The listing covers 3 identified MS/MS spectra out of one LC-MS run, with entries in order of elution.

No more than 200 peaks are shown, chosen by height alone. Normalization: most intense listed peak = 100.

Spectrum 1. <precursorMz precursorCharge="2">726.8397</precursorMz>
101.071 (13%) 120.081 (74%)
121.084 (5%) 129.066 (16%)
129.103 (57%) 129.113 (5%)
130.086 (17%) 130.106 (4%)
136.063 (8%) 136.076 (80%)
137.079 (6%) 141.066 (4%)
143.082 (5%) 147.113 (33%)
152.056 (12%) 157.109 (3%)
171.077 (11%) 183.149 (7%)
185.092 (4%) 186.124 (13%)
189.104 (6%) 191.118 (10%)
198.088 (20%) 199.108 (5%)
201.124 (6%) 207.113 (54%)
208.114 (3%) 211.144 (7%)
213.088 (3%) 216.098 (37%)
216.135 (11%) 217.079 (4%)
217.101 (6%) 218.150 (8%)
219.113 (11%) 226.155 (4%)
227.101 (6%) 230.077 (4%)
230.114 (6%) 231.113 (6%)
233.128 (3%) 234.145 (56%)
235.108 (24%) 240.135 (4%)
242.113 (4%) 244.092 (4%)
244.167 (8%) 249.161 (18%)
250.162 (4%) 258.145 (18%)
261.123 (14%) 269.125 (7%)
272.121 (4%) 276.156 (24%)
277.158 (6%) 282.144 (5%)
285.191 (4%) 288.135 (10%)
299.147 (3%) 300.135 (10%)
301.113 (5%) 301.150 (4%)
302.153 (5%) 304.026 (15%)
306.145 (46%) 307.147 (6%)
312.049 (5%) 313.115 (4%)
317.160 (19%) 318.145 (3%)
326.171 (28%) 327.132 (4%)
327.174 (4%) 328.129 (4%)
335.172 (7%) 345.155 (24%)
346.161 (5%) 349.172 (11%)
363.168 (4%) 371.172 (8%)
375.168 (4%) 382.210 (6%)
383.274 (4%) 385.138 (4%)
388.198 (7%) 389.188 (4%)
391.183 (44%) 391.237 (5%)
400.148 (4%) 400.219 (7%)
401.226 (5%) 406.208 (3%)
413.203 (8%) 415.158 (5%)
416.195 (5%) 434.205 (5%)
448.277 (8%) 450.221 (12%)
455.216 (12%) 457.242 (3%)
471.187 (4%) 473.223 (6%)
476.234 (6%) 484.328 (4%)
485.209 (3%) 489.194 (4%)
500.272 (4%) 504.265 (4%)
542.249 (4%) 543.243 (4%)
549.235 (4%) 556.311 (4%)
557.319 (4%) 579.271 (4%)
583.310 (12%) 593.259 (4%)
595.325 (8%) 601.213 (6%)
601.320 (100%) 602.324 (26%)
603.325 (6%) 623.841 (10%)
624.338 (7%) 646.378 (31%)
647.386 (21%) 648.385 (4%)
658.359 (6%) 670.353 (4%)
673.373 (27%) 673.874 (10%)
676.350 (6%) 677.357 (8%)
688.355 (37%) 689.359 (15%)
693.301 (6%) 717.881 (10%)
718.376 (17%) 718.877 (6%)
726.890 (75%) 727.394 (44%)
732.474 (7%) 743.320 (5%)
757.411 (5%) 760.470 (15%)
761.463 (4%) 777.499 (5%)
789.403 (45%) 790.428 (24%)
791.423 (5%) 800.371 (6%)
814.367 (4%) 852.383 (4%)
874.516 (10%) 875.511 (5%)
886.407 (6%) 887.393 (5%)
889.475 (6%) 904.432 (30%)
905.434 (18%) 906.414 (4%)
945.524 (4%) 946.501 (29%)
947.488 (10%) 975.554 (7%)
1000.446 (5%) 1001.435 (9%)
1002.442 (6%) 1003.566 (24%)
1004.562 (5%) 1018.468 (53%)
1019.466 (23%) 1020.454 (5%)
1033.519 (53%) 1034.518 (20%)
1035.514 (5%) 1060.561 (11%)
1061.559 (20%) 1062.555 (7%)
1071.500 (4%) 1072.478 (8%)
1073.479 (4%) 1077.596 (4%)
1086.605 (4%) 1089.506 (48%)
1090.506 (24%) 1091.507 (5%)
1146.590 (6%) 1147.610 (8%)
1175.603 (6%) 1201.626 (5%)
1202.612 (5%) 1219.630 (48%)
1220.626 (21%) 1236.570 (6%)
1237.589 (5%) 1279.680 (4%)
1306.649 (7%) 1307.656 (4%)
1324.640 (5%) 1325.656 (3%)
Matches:
1. GASFANDTSPIDEK as its M+1 isotope | 0.99
PTMs: none | Cleavages seen: 12 of 13 | Neutral mass: 1451.665 Da (M+1 peak)
Interpreted peaks:
m/z 147.113: y1
m/z 276.156: y2
m/z 391.183: y3
m/z 504.265: y4
m/z 601.320: y5
m/z 688.355: y6
m/z 789.403: y7
m/z 904.432: y8
m/z 1018.468: y9
m/z 1089.506: y10
m/z 1236.570: y11
m/z 129.066: b2
m/z 216.098: b3
m/z 363.168: b4
m/z 434.205: b5
m/z 129.103: y1-H2O
m/z 130.086: y1-NH3
m/z 258.145: y2-H2O
m/z 583.310: y5-H2O
m/z 886.407: y8-H2O
m/z 887.393: y8-NH3
m/z 1001.435: y9-NH3
m/z 1071.500: y10-H2O
m/z 1072.478: y10-NH3
m/z 198.088: b3-H2O
m/z 345.155: b4-H2O
m/z 416.195: b5-H2O
m/z 101.071: a2
m/z 335.172: a4
m/z 406.208: a5
m/z 288.135: int. ASF-H2O
m/z 301.113: int. AND
m/z 306.145: int. ASF
m/z 326.171: int. PID
m/z 413.203: int. SPID
m/z 455.216: int. PIDE
m/z 120.081: imm(F)
m/z 121.084: imm(F) iso1
m/z 130.106: y1-H2O iso1
m/z 217.101: b3 iso1
m/z 277.158: y2 iso1
m/z 307.147: int. ASF iso1
m/z 327.174: int. PID iso1
m/z 346.161: b4-H2O iso1
m/z 602.324: y5 iso1
m/z 603.325: y5 iso2
m/z 689.359: y6 iso1
m/z 905.434: y8 iso1
m/z 1002.442: y9-NH3 iso1
m/z 1019.466: y9 iso1
m/z 1073.479: y10-NH3 iso1
m/z 1090.506: y10 iso1
m/z 1091.507: y10 iso2

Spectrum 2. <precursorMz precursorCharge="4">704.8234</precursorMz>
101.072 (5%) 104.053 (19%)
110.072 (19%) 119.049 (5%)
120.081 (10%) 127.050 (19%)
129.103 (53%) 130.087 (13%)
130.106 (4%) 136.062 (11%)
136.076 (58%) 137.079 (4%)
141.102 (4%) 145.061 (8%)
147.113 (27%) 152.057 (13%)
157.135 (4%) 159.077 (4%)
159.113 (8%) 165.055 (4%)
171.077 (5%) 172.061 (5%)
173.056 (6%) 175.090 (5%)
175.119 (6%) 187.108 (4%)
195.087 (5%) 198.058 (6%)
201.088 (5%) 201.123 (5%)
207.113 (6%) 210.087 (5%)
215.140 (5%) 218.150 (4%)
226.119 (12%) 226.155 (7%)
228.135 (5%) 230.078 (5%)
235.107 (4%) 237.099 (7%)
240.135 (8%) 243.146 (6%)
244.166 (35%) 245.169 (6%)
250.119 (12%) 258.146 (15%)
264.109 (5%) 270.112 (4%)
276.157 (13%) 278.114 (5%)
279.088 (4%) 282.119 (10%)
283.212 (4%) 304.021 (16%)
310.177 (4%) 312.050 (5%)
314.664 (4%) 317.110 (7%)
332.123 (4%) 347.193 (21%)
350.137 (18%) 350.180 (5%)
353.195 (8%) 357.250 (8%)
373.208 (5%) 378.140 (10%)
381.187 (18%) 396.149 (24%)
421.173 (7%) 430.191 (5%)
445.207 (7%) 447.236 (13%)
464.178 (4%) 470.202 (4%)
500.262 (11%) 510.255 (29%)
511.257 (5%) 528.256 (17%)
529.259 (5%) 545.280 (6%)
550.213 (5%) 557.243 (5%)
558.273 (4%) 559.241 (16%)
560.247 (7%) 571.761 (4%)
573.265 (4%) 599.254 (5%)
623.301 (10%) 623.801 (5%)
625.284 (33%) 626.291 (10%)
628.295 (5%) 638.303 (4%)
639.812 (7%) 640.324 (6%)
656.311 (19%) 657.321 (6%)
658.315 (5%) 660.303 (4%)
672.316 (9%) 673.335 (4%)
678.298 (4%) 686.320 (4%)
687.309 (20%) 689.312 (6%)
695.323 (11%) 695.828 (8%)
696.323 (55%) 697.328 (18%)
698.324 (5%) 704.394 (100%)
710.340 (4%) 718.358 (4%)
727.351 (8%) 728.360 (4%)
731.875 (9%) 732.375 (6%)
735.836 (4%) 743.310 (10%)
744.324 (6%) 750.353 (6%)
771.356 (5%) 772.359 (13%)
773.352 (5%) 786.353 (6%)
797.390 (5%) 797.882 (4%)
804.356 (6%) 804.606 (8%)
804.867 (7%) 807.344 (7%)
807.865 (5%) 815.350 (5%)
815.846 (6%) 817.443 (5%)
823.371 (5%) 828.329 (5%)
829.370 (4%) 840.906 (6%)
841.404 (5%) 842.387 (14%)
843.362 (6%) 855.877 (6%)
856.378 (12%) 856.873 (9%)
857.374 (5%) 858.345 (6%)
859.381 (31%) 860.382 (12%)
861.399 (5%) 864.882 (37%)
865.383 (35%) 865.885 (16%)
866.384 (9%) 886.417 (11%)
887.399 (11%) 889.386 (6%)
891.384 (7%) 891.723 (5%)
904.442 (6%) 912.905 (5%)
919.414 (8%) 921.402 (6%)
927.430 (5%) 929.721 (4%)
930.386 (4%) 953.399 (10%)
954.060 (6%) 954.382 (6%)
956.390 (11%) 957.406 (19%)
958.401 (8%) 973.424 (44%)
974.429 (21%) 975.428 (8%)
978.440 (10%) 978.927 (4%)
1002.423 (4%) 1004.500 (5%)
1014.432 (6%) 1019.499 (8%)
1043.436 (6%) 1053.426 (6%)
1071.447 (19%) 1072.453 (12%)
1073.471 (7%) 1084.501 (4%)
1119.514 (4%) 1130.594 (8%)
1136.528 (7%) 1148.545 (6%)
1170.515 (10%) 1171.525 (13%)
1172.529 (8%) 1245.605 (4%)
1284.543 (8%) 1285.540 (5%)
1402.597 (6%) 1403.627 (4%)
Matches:
1. VSGHFQADDGGVNKSNDINYADYAEK as its M+2 isotope | 0.99
PTMs: none | Cleavages seen: 22 of 25 | Neutral mass: 2815.264 Da (M+2 peak)
Interpreted peaks:
m/z 147.113: y1
m/z 276.157: y2
m/z 347.193: y3
m/z 510.255: y4
m/z 625.284: y5
m/z 696.323: y6
m/z 859.381: y7
m/z 430.191: y7^2
m/z 973.424: y8
m/z 1402.597: y12
m/z 187.108: b2
m/z 381.187: b4
m/z 528.256: b5
m/z 656.311: b6
m/z 727.351: b7
m/z 842.387: b8
m/z 957.406: b9
m/z 1014.432: b10
m/z 1071.447: b11
m/z 1170.515: b12
m/z 1284.543: b13
m/z 750.353: b15^2
m/z 864.882: b17^2
m/z 978.440: b19^2
m/z 823.371: b23^3
m/z 129.103: y1-H2O
m/z 130.087: y1-NH3
m/z 258.146: y2-H2O
m/z 678.298: y6-H2O
m/z 956.390: y8-NH3
m/z 226.119: b3-H2O
m/z 638.303: b6-H2O
m/z 470.202: b9-H2O^2
m/z 1053.426: b11-H2O
m/z 855.877: b17-H2O^2
m/z 856.378: b17-NH3^2
m/z 912.905: b18-NH3^2
m/z 159.113: a2
m/z 353.195: a4
m/z 500.262: a5
m/z 127.050: int. SG-H2O
m/z 145.061: int. SG
m/z 173.056: int. DG
m/z 195.087: int. GH
m/z 201.088: int. AE
m/z 207.113: int. YA-CO
m/z 228.135: int. IN
m/z 230.078: int. ND
m/z 235.107: int. YA
m/z 243.146: int. NK
m/z 250.119: int. NY-CO
m/z 264.109: int. SGH-H2O
m/z 278.114: int. NY
m/z 282.119: int. SGH
m/z 317.110: int. SND
m/z 350.137: int. YAD
m/z 421.173: int. ADYA
m/z 445.207: int. KSND
m/z 464.178: int. NYAD
m/z 101.072: imm(Q)
m/z 110.072: imm(H)
m/z 120.081: imm(F)
m/z 136.076: imm(Y)
m/z 130.106: y1-H2O iso1
m/z 137.079: imm(Y) iso1
m/z 511.257: y4 iso1
m/z 529.259: b5 iso1
m/z 626.291: y5 iso1
m/z 697.328: y6 iso1
m/z 728.360: b7 iso1
m/z 856.873: b17-NH3^2 iso1
m/z 857.374: b17-NH3^2 iso2
m/z 860.382: y7 iso1
m/z 865.383: b17^2 iso1
m/z 865.885: b17^2 iso2
m/z 866.384: b17^2 iso3
m/z 974.429: y8 iso1
m/z 975.428: y8 iso2
m/z 1072.453: b11 iso1
m/z 1171.525: b12 iso1
m/z 1172.529: b12 iso2
m/z 1285.540: b13 iso1

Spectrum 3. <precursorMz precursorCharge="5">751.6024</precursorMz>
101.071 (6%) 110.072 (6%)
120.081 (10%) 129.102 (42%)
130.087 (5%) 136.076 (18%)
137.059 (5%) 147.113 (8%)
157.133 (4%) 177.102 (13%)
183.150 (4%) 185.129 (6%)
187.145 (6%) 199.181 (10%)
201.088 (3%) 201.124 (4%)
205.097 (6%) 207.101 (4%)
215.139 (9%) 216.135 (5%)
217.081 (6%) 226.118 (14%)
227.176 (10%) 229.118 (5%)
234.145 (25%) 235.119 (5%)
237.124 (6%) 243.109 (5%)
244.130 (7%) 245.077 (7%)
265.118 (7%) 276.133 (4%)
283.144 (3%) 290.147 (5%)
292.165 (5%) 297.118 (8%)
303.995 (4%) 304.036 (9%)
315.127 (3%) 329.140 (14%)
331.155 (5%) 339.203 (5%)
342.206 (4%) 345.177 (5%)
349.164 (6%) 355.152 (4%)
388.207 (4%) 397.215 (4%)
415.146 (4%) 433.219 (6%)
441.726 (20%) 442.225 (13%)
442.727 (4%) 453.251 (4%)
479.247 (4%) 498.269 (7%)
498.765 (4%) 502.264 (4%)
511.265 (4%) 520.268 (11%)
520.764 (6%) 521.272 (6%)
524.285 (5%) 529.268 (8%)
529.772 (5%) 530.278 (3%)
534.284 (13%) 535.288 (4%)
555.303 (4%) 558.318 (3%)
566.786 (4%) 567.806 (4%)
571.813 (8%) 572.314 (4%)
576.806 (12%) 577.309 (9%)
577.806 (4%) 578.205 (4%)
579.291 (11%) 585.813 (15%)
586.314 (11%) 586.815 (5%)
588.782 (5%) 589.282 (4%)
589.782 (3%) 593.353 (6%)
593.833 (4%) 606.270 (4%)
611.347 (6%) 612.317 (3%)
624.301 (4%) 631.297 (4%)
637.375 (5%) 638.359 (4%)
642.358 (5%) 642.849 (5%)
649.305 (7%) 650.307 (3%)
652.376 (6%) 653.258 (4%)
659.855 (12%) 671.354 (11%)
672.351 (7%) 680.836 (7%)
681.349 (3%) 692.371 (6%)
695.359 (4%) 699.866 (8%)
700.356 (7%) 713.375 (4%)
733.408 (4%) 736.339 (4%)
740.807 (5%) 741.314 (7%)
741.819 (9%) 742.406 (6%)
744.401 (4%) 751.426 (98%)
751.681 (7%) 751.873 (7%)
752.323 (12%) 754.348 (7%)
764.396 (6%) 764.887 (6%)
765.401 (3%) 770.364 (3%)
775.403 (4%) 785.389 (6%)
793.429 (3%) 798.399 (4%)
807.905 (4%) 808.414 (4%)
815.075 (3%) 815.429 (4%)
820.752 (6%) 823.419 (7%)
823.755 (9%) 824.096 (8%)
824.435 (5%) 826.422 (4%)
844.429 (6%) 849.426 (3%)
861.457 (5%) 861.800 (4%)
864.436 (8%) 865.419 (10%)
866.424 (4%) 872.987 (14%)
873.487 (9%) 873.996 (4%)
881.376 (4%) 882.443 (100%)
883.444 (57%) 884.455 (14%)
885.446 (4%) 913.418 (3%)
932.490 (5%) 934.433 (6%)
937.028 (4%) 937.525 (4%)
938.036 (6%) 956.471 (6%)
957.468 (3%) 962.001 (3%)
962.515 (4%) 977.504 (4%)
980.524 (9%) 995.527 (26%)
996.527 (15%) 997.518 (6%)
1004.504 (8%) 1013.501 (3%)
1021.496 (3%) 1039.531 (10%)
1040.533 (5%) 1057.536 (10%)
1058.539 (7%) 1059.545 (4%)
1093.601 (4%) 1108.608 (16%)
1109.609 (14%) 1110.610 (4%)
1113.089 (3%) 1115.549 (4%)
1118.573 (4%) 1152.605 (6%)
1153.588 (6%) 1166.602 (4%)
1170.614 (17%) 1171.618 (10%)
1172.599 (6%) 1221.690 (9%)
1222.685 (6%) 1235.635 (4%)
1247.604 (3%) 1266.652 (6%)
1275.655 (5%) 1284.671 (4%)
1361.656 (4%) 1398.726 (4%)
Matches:
1. DKTPHLTYTLIDESTYKPINQALIIPNHGKDSK as its M+3 isotope | 0.99
PTMs: none | Cleavages seen: 23 of 32 | Neutral mass: 3752.976 Da (M+3 peak)
Interpreted peaks:
m/z 147.113: y1
m/z 234.145: y2
m/z 534.284: y5
m/z 671.354: y6
m/z 785.389: y7
m/z 882.443: y8
m/z 441.726: y8^2
m/z 995.527: y9
m/z 498.269: y9^2
m/z 1108.608: y10
m/z 1221.690: y11
m/z 611.347: y11^2
m/z 872.987: y16^2
m/z 937.028: y17^2
m/z 823.419: y22^3
m/z 932.490: y25^3
m/z 244.130: b2
m/z 345.177: b3
m/z 579.291: b5
m/z 290.147: b5^2
m/z 692.371: b6
m/z 793.429: b7
m/z 397.215: b7^2
m/z 956.471: b8
m/z 1057.536: b9
m/z 529.268: b9^2
m/z 1170.614: b10
m/z 585.813: b10^2
m/z 642.358: b11^2
m/z 1398.726: b12
m/z 699.866: b12^2
m/z 764.396: b13^2
m/z 807.905: b14^2
m/z 129.102: y1-H2O
m/z 130.087: y1-NH3
m/z 331.155: y3-H2O
m/z 864.436: y8-H2O
m/z 865.419: y8-NH3
m/z 433.219: y8-NH3^2
m/z 977.504: y9-H2O
m/z 638.359: y12-NH3^2
m/z 226.118: b2-H2O
m/z 775.403: b7-H2O
m/z 388.207: b7-H2O^2
m/z 1039.531: b9-H2O
m/z 520.268: b9-H2O^2
m/z 1152.605: b10-H2O
m/z 1153.588: b10-NH3
m/z 576.806: b10-H2O^2
m/z 1266.652: b11-NH3
m/z 849.426: b15-H2O^2
m/z 216.135: a2
m/z 157.133: int. AL-CO
m/z 185.129: int. AL
m/z 187.145: int. LT-CO
m/z 199.181: int. LI-CO
m/z 201.124: int. ID-CO
m/z 215.139: int. LT
m/z 217.081: int. ES
m/z 227.176: int. LI
m/z 229.118: int. ID
m/z 235.119: int. PH
m/z 237.124: int. TY-CO
m/z 243.109: int. NQ
m/z 245.077: int. DE
m/z 265.118: int. TY
m/z 292.165: int. YK
m/z 349.164: int. PNH
m/z 479.247: int. LTYT
m/z 524.285: int. PINQA
m/z 612.317: int. PHLTY
m/z 649.305: int. PNHGKD
m/z 101.071: imm(Q)
m/z 110.072: imm(H)
m/z 136.076: imm(Y)
m/z 442.225: y8^2 iso1
m/z 442.727: y8^2 iso2
m/z 520.764: b9-H2O^2 iso1
m/z 529.772: b9^2 iso1
m/z 530.278: b9^2 iso2
m/z 535.288: y5 iso1
m/z 577.309: b10-H2O^2 iso1
m/z 577.806: b10-H2O^2 iso2
m/z 586.314: b10^2 iso1
m/z 586.815: b10^2 iso2
m/z 650.307: int. PNHGKD iso1
m/z 672.351: y6 iso1
m/z 808.414: b14^2 iso1
m/z 823.755: y22^3 iso1
m/z 824.096: y22^3 iso2
m/z 824.435: y22^3 iso3
m/z 866.424: y8-NH3 iso1
m/z 873.487: y16^2 iso1
m/z 873.996: y16^2 iso2
m/z 883.444: y8 iso1
m/z 884.455: y8 iso2
m/z 937.525: y17^2 iso1
m/z 957.468: b8 iso1
m/z 996.527: y9 iso1
m/z 1040.533: b9-H2O iso1
m/z 1058.539: b9 iso1
m/z 1059.545: b9 iso2
m/z 1109.609: y10 iso1
m/z 1110.610: y10 iso2
m/z 1171.618: b10 iso1
m/z 1222.685: y11 iso1

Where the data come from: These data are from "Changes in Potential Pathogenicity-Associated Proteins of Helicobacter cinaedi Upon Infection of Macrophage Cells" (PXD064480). The sample under study is from Helicobacter cinaedi CCUG 18818 = ATCC BAA-847. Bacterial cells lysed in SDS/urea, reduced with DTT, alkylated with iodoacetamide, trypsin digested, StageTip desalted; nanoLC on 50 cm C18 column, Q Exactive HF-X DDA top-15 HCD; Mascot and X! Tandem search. Conditions of this sample: strain: ATCC BAA-847. The digestion used trypsin.